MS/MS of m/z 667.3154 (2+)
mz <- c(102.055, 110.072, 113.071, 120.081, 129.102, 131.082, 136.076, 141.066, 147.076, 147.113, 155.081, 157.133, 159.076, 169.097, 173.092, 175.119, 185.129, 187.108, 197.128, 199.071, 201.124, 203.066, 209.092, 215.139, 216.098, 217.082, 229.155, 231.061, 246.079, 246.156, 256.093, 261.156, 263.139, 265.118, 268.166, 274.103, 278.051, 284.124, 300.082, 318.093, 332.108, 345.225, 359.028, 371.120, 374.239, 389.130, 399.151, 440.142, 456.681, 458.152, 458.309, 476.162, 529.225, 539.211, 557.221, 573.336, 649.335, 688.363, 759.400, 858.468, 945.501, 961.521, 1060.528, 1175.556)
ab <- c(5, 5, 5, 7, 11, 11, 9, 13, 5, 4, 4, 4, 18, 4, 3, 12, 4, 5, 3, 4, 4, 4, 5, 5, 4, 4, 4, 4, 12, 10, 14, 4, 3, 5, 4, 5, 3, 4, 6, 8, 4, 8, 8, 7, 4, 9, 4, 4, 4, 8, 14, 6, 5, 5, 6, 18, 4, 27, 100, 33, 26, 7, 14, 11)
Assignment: GTDDSVADDIVAR - 99%
Modified residues: none
Molecular formula: C53H88N16O24
Monoisotopic mass: 1332.6157 Da
Precursor mass error: +0.4 ppm
Bond coverage: 11 of 12
From protein: Probable serine--tRNA ligase, cytoplasmic (sars-1, Q18678)
Organism: Caenorhabditis elegans
Specificity: one end was not made by the enzyme
Stretches of unproven order: G1-T2
Peak labels: 131.08 [a2], 141.07 [b2-H2O], 159.08 [b2], 169.10 [internal SV-H2O], 175.12 [y1], 187.11 [internal SV], 199.07 [internal TD-H2O], 203.07 [internal DS], 217.08 [internal TD], 231.06 [internal DD], 246.16 [y2], 256.09 [b3-H2O], 274.10 [b3], 300.08 [internal DDS-H2O], 318.09 [internal DDS], 332.11 [internal TDD], 345.23 [y3], 371.12 [b4-H2O], 389.13 [b4], 458.15 [b5-H2O], 458.31 [y4], 476.16 [b5], 557.22 [b6-H2O], 573.34 [y5], 688.36 [y6], 759.40 [y7], 858.47 [y8], 945.50 [y9], 1060.53 [y10], 1175.56 [y11]

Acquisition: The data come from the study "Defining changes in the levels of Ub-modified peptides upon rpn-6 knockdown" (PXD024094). The sample analysed here came from Caenorhabditis elegans. Sample details: material: whole worms; genotype: wild type; time: day 5 of adulthood; extract: diGly (K-ε-GG) peptide enrichment; treatment: vector RNAi (control). The proteins had been digested by trypsin. Data were collected with HCD fragmentation on Q Exactive HF.